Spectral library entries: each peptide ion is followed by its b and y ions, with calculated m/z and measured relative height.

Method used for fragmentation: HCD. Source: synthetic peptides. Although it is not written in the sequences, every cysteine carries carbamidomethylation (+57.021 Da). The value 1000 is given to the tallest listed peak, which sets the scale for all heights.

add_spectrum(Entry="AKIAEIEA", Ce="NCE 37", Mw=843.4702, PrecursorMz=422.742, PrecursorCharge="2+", mass_to_charge=[200.139,219.098,257.155,313.223,332.182,384.261,513.303,626.387,755.430], int=[857,157,29,633,33,306,1000,350,19], annotation=["b2","y2","b5^2+","b3","y3","b4","b5","b6","b7"])

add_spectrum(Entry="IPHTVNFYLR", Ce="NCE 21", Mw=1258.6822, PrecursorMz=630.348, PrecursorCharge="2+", mass_to_charge=[175.119,211.144,288.203,348.203,449.251,451.266,525.280,548.319,573.806,598.335,662.362,712.378,811.446,912.494,972.494,1049.553,1085.578,1146.605], int=[9,23,2,25,7,2,1000,8,238,2,1,13,19,33,1,37,3,3], annotation=["y1","b2","y2","b3","b4","y3","y8^2+","b5","y9^2+","y4","b6","y5","y6","y7","b8","y8","b9","y9"])

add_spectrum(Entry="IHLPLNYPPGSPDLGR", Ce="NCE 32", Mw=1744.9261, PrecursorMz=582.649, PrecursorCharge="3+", mass_to_charge=[175.119,251.150,345.224,364.234,399.709,448.235,460.251,557.304,574.371,643.330,688.414,701.358,701.362,798.410,851.477,895.463], int=[161,149,199,227,250,877,68,117,44,68,282,179,179,1000,383,279], annotation=["y1","b2","y3","b3","y8^2+","y9^2+","y4","y5","b5","y12^2+","b6","y7","b13^2+","y8","b7","y9"])

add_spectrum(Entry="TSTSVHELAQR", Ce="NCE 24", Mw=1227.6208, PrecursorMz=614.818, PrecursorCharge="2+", mass_to_charge=[175.119,189.087,303.178,374.215,377.204,470.254,476.235,487.299,520.778,564.294,613.294,616.341,742.337,753.400,939.501,1054.516], int=[235,107,108,249,158,247,106,199,518,243,337,244,217,1000,124,106], annotation=["y1","b2","y2","y3","y6^2+","y8^2+","b5","y4","y9^2+","y10^2+","b6","y5","b7","y6","y8","b10"])

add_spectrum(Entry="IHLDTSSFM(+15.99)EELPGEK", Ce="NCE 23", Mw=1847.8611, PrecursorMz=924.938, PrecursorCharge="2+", mass_to_charge=[251.150,364.234,430.230,479.261,543.314,580.309,667.341,672.356,801.399,851.885,868.396,1095.503,1177.519,1182.535,1269.567,1306.562,1370.614,1419.646,1485.641,1598.725], int=[832,357,1000,145,144,110,96,67,60,65,376,52,49,108,171,154,101,393,256,519], annotation=["b2","b3","y4","b4","y5","b5","b6","y6","y7","b15^2+","y15^2+","y9","b10","y10","y11","b11","y12","b12","y13","y14"])

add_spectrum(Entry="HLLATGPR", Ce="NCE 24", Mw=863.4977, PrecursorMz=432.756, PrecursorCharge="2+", mass_to_charge=[175.119,251.150,272.172,329.193,364.227,364.234,430.241,435.271,501.278,536.319,593.341,614.362,727.446], int=[5,562,3,15,55,55,53,27,184,13,10,1000,388], annotation=["y1","b2","y2","y3","y7^2+","b3","y4","b4","y5","b5","b6","y6","y7"])

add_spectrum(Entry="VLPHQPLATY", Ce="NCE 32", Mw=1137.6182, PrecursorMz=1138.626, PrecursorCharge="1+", mass_to_charge=[213.160,283.129,310.213,447.271,564.303,575.330,672.383,692.361,785.467,829.420,856.504,926.473,957.552], int=[55,42,38,339,456,1000,47,195,101,83,165,660,72], annotation=["b2","y2","b3","b4","y5","b5","b6","y6","b7","y7","b8","y8","b9"])

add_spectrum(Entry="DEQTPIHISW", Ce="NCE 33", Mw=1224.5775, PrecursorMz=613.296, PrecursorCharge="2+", mass_to_charge=[205.097,245.077,292.129,373.135,376.708,405.213,474.183,542.272,655.356,752.409,821.379,853.457,934.463,981.515,1021.495], int=[482,836,552,425,113,38,314,681,129,1000,161,511,108,104,149], annotation=["y1","b2","y2","b3","y6^2+","y3","b4","y4","y5","y6","b7","y7","b8","y8","b9"])

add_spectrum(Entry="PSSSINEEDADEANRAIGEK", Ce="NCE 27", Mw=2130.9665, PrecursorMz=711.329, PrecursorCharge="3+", mass_to_charge=[147.113,185.092,272.124,333.177,359.156,472.240,494.265,587.297,644.810,709.331,773.853,830.874,887.416,900.406,930.932,974.448,993.438,1017.964,1288.613], int=[80,338,66,135,108,65,95,140,69,192,131,673,234,56,331,1000,72,902,49], annotation=["y1","b2","b3","y3","b4","b5","y9^2+","y11^2+","y12^2+","y13^2+","y14^2+","y15^2+","y16^2+","b17^2+","y17^2+","y18^2+","b19^2+","y19^2+","y12"])

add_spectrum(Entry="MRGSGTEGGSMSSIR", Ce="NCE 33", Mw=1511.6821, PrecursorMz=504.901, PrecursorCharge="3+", mass_to_charge=[173.089,175.119,288.149,288.203,295.639,297.157,340.673,375.235,432.202,462.267,489.224,590.271,593.308,680.340,691.328,719.314,737.361,794.383,833.357,920.389,923.425], int=[22,184,39,40,17,70,20,237,37,1000,144,294,465,257,184,284,188,428,137,102,38], annotation=["b3^2+","y1","b2","y2","b6^2+","y5^2+","y6^2+","y3","b4","y4","b5","b6","y5","y6","y14^2+","b7","y7","y8","b9","b10","y9"])

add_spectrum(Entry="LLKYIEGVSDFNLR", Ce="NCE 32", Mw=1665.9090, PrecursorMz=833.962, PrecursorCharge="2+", mass_to_charge=[175.119,227.175,288.203,355.270,518.334,549.314,575.299,631.418,664.341,720.878,751.373,760.460,777.420,850.442,907.463,1036.506,1149.590,1312.653,1440.748], int=[293,112,42,105,551,418,35,117,46,443,347,56,71,127,841,1000,968,883,127], annotation=["y1","b2","y2","b3","b4","y4","y10^2+","b5","y5","y12^2+","y6","b6","y13^2+","y7","y8","y9","y10","y11","y12"])

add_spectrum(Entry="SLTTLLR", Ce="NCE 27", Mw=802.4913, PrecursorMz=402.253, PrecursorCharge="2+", mass_to_charge=[175.119,201.123,251.671,288.203,302.171,401.287,502.335,603.382,716.466], int=[58,207,5,51,24,117,231,1000,10], annotation=["y1","b2","y4^2+","y2","b3","y3","y4","y5","y6"])

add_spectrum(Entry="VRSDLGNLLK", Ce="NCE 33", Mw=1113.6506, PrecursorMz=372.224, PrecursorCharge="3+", mass_to_charge=[147.113,172.108,187.144,229.622,244.166,256.177,260.197,314.674,343.209,373.281,458.236,487.324,508.298,544.345,571.320,628.341,742.384,855.468], int=[286,5,5,46,5,51,175,5,17,58,1000,49,11,159,53,83,63,5], annotation=["y1","b3^2+","y3^2+","b4^2+","y4^2+","b2","y2","b6^2+","b3","y3","b4","y4","y9^2+","y5","b5","b6","b7","b8"])